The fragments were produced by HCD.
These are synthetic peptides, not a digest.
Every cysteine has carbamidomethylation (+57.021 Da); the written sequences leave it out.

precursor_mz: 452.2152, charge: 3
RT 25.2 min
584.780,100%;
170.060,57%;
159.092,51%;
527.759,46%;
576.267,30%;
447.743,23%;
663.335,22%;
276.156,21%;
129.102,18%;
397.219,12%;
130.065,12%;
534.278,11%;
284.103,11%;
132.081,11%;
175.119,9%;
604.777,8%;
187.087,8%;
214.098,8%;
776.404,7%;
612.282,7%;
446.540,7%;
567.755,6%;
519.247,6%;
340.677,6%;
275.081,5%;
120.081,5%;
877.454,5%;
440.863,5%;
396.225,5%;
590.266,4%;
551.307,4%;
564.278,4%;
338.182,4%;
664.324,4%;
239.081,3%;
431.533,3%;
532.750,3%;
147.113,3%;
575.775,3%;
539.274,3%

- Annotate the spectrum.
  175.12 (y1 +R); 338.18 (y2 +Y); 551.31 (y4 +GR); 276.16 (y4^2); 340.68 (y5^2 +E); 397.22 (y6^2 +L); 447.74 (y7^2 +T); 527.76 (y8^2 +C); 584.78 (y9^2 +N); 534.28 (y4-NH3); 776.40 (y6-NH3); 877.45 (y7-NH3); 519.25 (y8-NH3^2); 575.78 (y9-H2O^2); 576.27 (y9-NH3^2); 284.10 (b2-NH3); 446.54 (precursor-NH3^3); 275.08 (int. NC); 159.09 (W immonium)

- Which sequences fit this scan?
  WNCTLEGRYR (99%)

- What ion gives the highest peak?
  For m/z 584.780, the assignment is y9^2: the last 9 residues (NCTLEGRYR), charge 2+.